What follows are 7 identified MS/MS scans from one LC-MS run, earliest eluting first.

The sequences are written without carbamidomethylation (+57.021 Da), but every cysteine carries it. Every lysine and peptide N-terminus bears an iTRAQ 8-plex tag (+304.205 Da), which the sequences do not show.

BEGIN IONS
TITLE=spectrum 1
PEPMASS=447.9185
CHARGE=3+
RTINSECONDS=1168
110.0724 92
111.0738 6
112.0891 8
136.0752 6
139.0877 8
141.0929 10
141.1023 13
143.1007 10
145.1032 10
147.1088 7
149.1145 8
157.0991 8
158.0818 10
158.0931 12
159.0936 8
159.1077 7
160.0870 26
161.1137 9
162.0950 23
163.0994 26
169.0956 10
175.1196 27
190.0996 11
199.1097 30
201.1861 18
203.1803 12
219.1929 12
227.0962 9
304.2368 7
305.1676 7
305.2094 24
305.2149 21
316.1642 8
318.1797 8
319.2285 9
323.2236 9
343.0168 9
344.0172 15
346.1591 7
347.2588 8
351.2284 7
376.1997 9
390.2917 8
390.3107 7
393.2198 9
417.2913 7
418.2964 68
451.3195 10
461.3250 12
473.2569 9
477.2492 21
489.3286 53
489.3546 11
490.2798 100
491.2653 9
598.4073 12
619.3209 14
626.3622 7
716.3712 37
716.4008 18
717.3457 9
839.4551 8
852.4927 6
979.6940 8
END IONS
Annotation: y(1) 175.1196, y(3) 393.2198, y(4) 490.2798, y(5) 619.3209, y(6) 716.3712, b(1) 418.2964, b(2) 489.3286, b(5) 852.4927, y(1)-NH3 158.0931, y(3)-NH3 376.1997, y(4)-NH3 473.2569, a(3) 598.4073, int. PA-CO 141.1023, int. PA 169.0956, int. PAF 316.1642, imm. H 110.0724, intact tag 305.2149
Interpretation: IAHPEPAFR
Probability: 0.90
Backbone bonds with an ion: 7 of 8; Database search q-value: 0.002; Protein match: Peptidase M3A/M3B catalytic domain-containing protein (MIPEP, A0ABI7YP33); Location: 127-135; Protein's organism: Felis catus

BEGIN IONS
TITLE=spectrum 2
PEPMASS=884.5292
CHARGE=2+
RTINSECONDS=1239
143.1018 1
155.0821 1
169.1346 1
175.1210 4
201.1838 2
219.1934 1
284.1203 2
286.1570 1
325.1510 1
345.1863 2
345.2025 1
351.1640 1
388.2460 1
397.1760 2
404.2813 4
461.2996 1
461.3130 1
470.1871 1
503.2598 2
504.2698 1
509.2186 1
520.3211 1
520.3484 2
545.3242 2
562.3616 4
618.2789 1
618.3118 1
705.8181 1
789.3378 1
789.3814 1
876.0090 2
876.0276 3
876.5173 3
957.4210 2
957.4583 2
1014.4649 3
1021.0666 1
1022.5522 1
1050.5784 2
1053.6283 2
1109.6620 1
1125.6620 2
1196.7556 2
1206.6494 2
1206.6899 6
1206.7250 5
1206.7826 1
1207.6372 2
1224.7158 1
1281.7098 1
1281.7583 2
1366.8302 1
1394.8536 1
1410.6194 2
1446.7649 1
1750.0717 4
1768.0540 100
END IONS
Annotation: y(1) 175.1210, y(12) 1109.6620, y(13) 1206.6899, b(2) 562.3616, b(9) 1125.6620, b(10) 1224.7158, b(11) 1281.7583, b(12) 1394.8536, b(2)-NH3 545.3242, b(10)-H2O 1206.7250, prec-NH3 2+ 876.0090, prec 1768.0540, prec-NH3 2+ isotope 876.5173
Interpretation: TRPPVAAGAVGLAQR
Probability: 0.90
Backbone bonds with an ion: 7 of 14; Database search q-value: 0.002; Protein match: Medium-chain specific acyl-CoA dehydrogenase, mitochondrial (ALDH1A3, A0ABI7Y1A1); Location: 340-354; Protein's organism: Felis catus

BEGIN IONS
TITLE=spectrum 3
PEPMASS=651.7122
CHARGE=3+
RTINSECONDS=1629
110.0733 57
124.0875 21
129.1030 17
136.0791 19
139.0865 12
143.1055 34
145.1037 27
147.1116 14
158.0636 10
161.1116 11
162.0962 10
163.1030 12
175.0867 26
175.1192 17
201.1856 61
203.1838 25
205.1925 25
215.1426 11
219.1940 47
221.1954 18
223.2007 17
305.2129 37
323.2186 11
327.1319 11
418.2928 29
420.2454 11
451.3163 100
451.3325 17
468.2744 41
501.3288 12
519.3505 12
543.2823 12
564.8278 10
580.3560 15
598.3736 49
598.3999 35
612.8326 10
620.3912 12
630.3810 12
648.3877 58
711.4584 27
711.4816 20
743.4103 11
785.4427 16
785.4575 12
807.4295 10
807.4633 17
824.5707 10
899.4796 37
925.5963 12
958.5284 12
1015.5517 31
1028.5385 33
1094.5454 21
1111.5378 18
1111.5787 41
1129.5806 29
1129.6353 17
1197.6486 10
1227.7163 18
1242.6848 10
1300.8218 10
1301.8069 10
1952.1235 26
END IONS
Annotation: y(1) 451.3163, y(3) 711.4816, y(4) 824.5707, y(5) 925.5963, b(1) 418.2928, b(2) 519.3505, b(3) 648.3877, b(4) 785.4427, b(5) 899.4796, b(6) 1028.5385, b(7) 1129.5806, b(8) 1242.6848, b(2)-H2O 501.3288, b(3)-H2O 630.3810, b(7)-H2O 1111.5787, b(8)-H2O 2+ 612.8326, b(10)-NH3 2+ 743.4103, a(3) 620.3912, imm. H 110.0733, intact tag 305.2129
Interpretation: LTEHNETILFK
Probability: 0.99
Backbone bonds with an ion: 9 of 10; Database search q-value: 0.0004; Protein match: Gelsolin-like domain-containing protein (SVIL, A0ABI7ZHG3); Location: 1688-1698; Protein's organism: Felis catus

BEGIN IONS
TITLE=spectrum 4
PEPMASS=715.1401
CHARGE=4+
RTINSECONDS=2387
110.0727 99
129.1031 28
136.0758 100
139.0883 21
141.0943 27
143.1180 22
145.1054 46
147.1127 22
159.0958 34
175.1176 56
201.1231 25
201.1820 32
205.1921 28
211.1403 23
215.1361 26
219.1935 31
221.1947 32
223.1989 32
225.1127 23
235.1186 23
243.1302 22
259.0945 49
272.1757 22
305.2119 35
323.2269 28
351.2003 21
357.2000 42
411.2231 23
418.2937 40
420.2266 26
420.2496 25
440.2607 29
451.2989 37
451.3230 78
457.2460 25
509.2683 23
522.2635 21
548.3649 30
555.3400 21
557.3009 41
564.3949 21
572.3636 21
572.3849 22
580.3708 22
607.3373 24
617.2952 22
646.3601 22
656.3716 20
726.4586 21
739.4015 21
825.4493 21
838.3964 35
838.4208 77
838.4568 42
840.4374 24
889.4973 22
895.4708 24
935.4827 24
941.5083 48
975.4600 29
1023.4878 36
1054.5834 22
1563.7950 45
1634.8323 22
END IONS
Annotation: y(1) 175.1176, y(8) 838.4208, y(9) 975.4600, b(2) 557.3009, b(3) 656.3716, b(4) 2+ 357.2000, b(6) 941.5083, b(7) 1054.5834, imm. H 110.0727, imm. Y 136.0758, intact tag 305.2119
Interpretation: DHVGVEILSPLFGTLHPGFYGAAR
Probability: 0.90
Backbone bonds with an ion: 8 of 23; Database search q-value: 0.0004

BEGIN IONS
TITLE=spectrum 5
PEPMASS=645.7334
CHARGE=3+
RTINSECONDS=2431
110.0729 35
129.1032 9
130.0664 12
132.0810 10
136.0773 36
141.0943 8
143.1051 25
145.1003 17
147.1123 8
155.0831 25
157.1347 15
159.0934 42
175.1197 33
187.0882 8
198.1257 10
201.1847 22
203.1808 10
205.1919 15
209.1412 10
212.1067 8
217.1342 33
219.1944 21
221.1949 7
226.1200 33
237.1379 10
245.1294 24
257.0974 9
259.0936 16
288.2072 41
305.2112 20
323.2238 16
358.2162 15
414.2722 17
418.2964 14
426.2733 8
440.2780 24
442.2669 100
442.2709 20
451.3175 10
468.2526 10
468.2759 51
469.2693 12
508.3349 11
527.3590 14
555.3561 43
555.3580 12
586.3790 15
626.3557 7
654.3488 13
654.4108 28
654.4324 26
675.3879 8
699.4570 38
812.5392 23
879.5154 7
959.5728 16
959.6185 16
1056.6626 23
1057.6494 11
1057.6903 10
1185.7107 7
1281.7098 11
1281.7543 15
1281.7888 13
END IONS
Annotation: y(1) 175.1197, y(5) 586.3790, y(6) 699.4570, y(7) 812.5392, y(8) 959.6185, y(9) 1056.6626, y(12) 1281.7543, b(1) 442.2709, b(2) 555.3561, b(3) 654.4324, b(6) 2+ 440.2780, a(1) 414.2722, a(2) 527.3590, int. PGA 226.1200, int. PFL 358.2162, int. LLQA 426.2733, imm. H 110.0729
Interpretation: HLVPGAPFLLQALVR
Probability: 0.99
Backbone bonds with an ion: 9 of 14; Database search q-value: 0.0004; Protein match: C4a anaphylatoxin (A0ABI7YU38); Location: 482-496; Protein's organism: Felis catus

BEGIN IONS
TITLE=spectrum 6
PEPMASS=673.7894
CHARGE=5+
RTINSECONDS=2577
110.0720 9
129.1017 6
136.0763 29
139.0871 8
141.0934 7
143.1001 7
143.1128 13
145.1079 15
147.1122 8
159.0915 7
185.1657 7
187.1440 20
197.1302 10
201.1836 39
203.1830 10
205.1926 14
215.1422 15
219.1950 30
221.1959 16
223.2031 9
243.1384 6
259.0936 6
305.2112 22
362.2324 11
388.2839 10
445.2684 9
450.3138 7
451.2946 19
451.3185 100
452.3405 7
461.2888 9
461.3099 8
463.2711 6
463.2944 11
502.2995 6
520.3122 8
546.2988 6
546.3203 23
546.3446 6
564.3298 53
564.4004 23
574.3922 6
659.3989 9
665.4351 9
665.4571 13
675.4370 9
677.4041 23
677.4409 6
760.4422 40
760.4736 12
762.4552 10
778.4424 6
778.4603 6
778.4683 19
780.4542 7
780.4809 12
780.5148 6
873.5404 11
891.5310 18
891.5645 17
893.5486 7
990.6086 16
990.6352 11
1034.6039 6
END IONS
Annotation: y(1) 451.3185, y(2) 564.4004, y(3) 665.4571, y(4) 780.4809, y(5) 893.5486, b(1) 362.2324, b(3) 564.3298, b(4) 677.4041, b(5) 778.4603, b(6) 891.5310, b(7) 990.6086, y(4)-H2O 762.4552, b(2)-H2O 445.2684, b(3)-H2O 546.3203, b(4)-H2O 659.3989, b(5)-H2O 760.4422, b(6)-H2O 873.5404, int. EE 259.0936, int. LKE 675.4370, imm. Y 136.0763, intact tag 305.2112
Interpretation: GTTITLVLKEEASDYLELDTIK
Probability: 0.99
Backbone bonds with an ion: 11 of 21; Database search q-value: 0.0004; Protein match: Histidine kinase/HSP90-like ATPase domain-containing protein (HSP90B1, A0ABI7Y6C6); Location: 244-265; Protein's organism: Felis catus

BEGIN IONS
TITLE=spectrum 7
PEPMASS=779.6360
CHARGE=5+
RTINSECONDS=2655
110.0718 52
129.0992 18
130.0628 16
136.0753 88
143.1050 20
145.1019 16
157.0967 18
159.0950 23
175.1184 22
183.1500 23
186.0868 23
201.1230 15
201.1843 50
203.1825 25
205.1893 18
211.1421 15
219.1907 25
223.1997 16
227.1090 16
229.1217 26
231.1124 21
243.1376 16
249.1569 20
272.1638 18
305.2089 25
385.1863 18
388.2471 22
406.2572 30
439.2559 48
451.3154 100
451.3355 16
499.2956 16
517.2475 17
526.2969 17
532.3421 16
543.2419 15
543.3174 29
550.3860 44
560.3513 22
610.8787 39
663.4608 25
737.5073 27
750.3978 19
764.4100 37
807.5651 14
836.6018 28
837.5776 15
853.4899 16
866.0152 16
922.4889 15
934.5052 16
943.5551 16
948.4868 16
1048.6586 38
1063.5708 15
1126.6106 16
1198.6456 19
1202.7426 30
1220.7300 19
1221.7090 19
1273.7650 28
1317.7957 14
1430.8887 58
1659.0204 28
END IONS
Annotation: y(1) 451.3154, y(2) 550.3860, y(3) 663.4608, b(1) 737.5073, b(4) 1048.6586, b(5) 2+ 560.3513, b(6) 1220.7300, b(6) 2+ 610.8787, b(7) 1317.7957, b(8) 1430.8887, b(10) 1659.0204, b(6)-H2O 1202.7426, b(13)-H2O 2+ 943.5551, int. PLLD 439.2559, imm. Y 136.0753
Interpretation: KVPDATPLLDASSLEYLFAQGQYDLVK
Probability: 0.90
Backbone bonds with an ion: 10 of 26; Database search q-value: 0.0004; Protein match: Tyrosine-protein kinase (JAK1, A0ABI7Z7G7); Location: 142-168; Protein's organism: Felis catus

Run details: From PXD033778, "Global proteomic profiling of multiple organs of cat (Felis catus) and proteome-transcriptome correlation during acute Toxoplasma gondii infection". Taxon: Felis catus. Digestion protease: trypsin. Instrument for these spectra: TripleTOF 5600.